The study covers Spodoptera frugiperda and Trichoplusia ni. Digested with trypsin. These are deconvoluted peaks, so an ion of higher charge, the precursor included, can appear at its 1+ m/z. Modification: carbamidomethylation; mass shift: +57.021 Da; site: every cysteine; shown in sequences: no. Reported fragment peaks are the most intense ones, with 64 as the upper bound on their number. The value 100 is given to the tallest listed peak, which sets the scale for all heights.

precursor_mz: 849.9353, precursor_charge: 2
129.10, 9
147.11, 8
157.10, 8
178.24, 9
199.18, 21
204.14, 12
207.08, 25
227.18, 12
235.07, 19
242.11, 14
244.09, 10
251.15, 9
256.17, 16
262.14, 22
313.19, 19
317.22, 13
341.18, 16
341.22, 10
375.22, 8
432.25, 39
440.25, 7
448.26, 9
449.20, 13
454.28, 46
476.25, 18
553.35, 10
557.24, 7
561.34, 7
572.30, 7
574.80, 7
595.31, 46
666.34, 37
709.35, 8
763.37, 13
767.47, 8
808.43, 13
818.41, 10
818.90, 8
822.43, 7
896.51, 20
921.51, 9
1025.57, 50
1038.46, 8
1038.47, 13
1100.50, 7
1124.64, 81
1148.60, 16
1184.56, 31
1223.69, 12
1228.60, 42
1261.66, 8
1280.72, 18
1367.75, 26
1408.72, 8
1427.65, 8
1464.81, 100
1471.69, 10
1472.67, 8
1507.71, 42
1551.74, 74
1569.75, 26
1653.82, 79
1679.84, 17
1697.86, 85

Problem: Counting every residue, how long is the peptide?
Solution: Length: 16 residues.

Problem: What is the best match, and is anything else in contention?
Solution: {"M[+15.9949]SPSGVVEETLVHIGK": "probable, 90%"}

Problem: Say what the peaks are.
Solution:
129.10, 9 [y1-H2O]
147.11, 8 [y1]
157.10, 8 [unknown]
178.24, 9 [unknown]
199.18, 21 [unknown]
204.14, 12 [y2]
207.08, 25 [a2]
227.18, 12 [unknown]
235.07, 19 [b2]
242.11, 14 [internal-PSG]
244.09, 10 [unknown]
251.15, 9 [unknown]
256.17, 16 [internal-GVV]
262.14, 22 [unknown]
313.19, 19 [unknown]
317.22, 13 [y3]
341.18, 16 [internal-PSGV]
341.22, 10 [unknown]
375.22, 8 [unknown]
432.25, 39 [unknown]
440.25, 7 [y8-NH3^2+]
448.26, 9 [unknown]
449.20, 13 [unknown]
454.28, 46 [y4]
476.25, 18 [unknown]
553.35, 10 [y5]
557.24, 7 [b6-H2O]
561.34, 7 [unknown]
572.30, 7 [unknown]
574.80, 7 [unknown]
595.31, 46 [unknown]
666.34, 37 [unknown]
709.35, 8 [unknown]
763.37, 13 [unknown]
767.47, 8 [y7]
808.43, 13 [unknown]
818.41, 10 [unknown]
818.90, 8 [unknown]
822.43, 7 [unknown]
896.51, 20 [y8]
921.51, 9 [unknown]
1025.57, 50 [y9]
1038.46, 8 [unknown]
1038.47, 13 [unknown]
1100.50, 7 [unknown]
1124.64, 81 [y10]
1148.60, 16 [unknown]
1184.56, 31 [unknown]
1223.69, 12 [y11]
1228.60, 42 [unknown]
1261.66, 8 [unknown]
1280.72, 18 [y12]
1367.75, 26 [y13]
1408.72, 8 [unknown]
1427.65, 8 [unknown]
1464.81, 100 [y14]
1471.69, 10 [unknown]
1472.67, 8 [unknown]
1507.71, 42 [unknown]
1551.74, 74 [unknown]
1569.75, 26 [unknown]
1653.82, 79 [unknown]
1679.84, 17 [unknown]
1697.86, 85 [unknown]